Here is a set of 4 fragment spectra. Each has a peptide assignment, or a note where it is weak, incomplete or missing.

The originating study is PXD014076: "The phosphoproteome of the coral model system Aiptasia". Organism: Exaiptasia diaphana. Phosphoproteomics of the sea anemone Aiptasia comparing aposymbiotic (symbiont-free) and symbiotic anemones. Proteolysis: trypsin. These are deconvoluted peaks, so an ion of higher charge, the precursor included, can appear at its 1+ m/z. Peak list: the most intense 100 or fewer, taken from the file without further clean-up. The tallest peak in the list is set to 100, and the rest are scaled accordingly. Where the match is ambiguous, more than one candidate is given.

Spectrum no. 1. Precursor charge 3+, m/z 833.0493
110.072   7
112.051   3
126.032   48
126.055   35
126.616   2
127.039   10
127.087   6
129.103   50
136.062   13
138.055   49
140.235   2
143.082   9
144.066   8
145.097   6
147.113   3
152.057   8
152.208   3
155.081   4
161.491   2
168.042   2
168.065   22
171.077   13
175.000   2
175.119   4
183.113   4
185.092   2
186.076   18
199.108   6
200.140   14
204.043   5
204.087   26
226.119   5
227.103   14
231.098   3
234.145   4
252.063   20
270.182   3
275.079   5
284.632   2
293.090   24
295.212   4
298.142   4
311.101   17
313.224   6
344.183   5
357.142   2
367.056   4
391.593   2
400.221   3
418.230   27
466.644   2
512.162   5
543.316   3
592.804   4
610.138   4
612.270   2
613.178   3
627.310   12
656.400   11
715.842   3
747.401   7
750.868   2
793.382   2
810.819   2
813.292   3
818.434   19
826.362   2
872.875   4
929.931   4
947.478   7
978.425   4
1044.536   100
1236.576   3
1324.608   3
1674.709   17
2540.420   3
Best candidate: AKITELPSDDDST[Phospho]PEASNKPSSK (prob. 40%); or AKITELPS[Phospho]DDDSTPEASNKPSSK (prob. 40%); or AKITELPSDDDS[Phospho]TPEASNKPSSK (prob. 20%)
From protein: Cytochrome b5 heme-binding domain-containing protein (A0A913Y533)
Species: Exaiptasia diaphana
Ions assigned for the leading candidate: y1 = 147.113; y2 = 234.145; y4 = 418.230; y7 = 747.401; y8 = 818.434; y9 = 947.478; y10 = 1044.536; b2 = 200.140; b3 = 313.224; b5 = 543.316; b6 = 656.400; y1-H2O = 129.103; y4-H2O = 400.221; b2-NH3 = 183.113; b3-H2O = 295.212; PEA internal = 298.142; ITE internal = 344.183; PEASNK internal = 627.310

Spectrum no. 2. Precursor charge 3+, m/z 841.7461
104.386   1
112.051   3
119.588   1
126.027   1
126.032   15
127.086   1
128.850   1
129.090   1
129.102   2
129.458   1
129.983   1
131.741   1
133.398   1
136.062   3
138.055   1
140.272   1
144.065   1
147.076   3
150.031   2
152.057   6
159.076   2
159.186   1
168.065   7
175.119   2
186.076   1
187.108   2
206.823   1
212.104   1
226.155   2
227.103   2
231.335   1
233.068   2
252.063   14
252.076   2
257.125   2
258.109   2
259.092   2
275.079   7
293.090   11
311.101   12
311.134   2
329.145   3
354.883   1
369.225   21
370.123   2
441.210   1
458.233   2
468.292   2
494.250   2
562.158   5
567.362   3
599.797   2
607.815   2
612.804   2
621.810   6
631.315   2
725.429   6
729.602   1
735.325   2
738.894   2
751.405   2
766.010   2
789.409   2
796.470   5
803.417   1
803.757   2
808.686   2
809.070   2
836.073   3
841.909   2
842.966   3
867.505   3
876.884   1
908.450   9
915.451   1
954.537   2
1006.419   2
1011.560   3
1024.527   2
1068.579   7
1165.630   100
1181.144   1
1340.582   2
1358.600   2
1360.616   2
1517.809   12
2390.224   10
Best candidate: SPGSPKPSTS[Phospho]PPGTPGGSAASAVVPPR (prob. 50%); or SPGSPKPS[Phospho]TSPPGTPGGSAASAVVPPR (prob. 25%); or SPGSPKPST[Phospho]SPPGTPGGSAASAVVPPR (prob. 5%); or S[Phospho]PGSPKPSTSPPGTPGGSAASAVVPPR (prob. 5%)
Ions assigned for the leading candidate: y1 = 175.119; y3 = 369.225; y4 = 468.292; y5 = 567.362; y7 = 725.429; y8 = 796.470; y9 = 867.505; y10 = 954.537; y11 = 1011.560; y12 = 1068.579; y13 = 1165.630; y17 = 1517.809; b4 = 329.145; b10 = 1006.419; b14 = 1358.600; b4-H2O = 311.134; b10-H3PO4 = 908.450; b14-H2O = 1340.582; precursor-NH3+++ = 836.073; GT internal = 159.076; PGG internal = 212.104; PK internal = 226.155; PGGSAA internal = 441.210

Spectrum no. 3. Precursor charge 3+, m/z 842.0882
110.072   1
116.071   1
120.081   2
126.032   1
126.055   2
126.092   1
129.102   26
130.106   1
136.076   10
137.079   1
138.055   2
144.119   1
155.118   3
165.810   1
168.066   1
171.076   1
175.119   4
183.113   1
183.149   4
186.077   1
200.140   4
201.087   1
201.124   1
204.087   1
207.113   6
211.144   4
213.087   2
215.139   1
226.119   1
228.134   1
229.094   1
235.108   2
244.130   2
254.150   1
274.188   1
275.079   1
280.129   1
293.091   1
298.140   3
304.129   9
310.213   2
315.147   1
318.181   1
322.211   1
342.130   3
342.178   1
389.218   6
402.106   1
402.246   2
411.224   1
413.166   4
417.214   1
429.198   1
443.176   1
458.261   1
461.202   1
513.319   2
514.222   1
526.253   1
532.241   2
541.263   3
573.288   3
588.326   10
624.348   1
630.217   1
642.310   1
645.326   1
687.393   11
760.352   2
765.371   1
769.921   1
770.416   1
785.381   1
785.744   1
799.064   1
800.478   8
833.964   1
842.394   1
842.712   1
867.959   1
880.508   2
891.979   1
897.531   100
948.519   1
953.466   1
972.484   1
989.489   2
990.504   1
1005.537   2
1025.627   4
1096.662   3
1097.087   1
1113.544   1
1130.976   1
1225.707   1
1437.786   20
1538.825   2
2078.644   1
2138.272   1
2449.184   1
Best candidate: AYS[Phospho]LDLDKTPDEAKPLVWQVR (prob. 99%)
Theoretical neutral mass: 2523.2411 Da
Precursor mass error: +0.7 ppm
Cleavages seen: 17 of 20
From protein: Uncharacterized protein (A0A913X7T8)
Species: Exaiptasia diaphana
Residues the ladder does not order: A1-Y2, L6-D7, P10-D11
Ions assigned: y1 = 175.119; y2 = 274.188; y3 = 402.246; y4 = 588.326; y5 = 687.393; y6 = 800.478; y7 = 897.531; y8 = 1025.627; y8++ = 513.319; y9 = 1096.662; y10 = 1225.707; y12 = 1437.786; y13 = 1538.825; y13++ = 769.921; y14++ = 833.964; y17++ = 1005.537; b2 = 235.108; b3 = 402.106; b5 = 630.217; y7-NH3 = 880.508; b3-H3PO4 = 304.129; b4-H3PO4 = 417.214; b5-H3PO4 = 532.241; b6-H3PO4 = 645.326; b7-H3PO4 = 760.352; b9-H3PO4 = 989.489; a2 = 207.113; PL-CO internal = 183.149; AK internal = 200.140; EA internal = 201.087; PL internal = 211.144; PD internal = 213.087; QV internal = 228.134; DK internal = 244.130; PLV internal = 310.213; WQ internal = 315.147; PDE internal = 342.130; PDEA internal = 413.166; TPDE internal = 443.176; LDKT internal = 458.261; PDEAK internal = 541.263; PLVWQ internal = 624.348; immonium Y = 136.076; immonium Y isotope = 137.079; y13++ isotope = 770.416

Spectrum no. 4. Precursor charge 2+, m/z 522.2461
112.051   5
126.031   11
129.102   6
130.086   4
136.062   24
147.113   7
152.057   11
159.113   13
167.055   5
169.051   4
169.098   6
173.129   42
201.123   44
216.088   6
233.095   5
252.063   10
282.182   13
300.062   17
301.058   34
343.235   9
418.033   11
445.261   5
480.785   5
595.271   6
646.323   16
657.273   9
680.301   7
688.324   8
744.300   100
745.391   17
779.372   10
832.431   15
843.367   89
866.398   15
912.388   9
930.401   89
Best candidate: LSVSM[Oxidation]S[Phospho]PVK (prob. 95%)
Theoretical neutral mass: 1042.4770 Da
Precursor mass error: +0.6 ppm
Cleavages seen: 6 of 8
From protein: RNA helicase (A0A913WYN3)
Species: Exaiptasia diaphana
Residues the ladder does not order: M5-S6, P7-V8
Ions assigned: y1 = 147.113; y3 = 343.235; y5 = 657.273; y6 = 744.300; y7 = 843.367; y8 = 930.401; b2 = 201.123; y1-H2O = 129.102; y1-NH3 = 130.086; y6-H3PO4 = 646.323; y6-CH4SO = 680.301; y7-H3PO4 = 745.391; y7-CH4SO = 779.372; y8-H3PO4 = 832.431; y8-CH4SO = 866.398; y8-H2O = 912.388; b3-H2O = 282.182; a2 = 173.129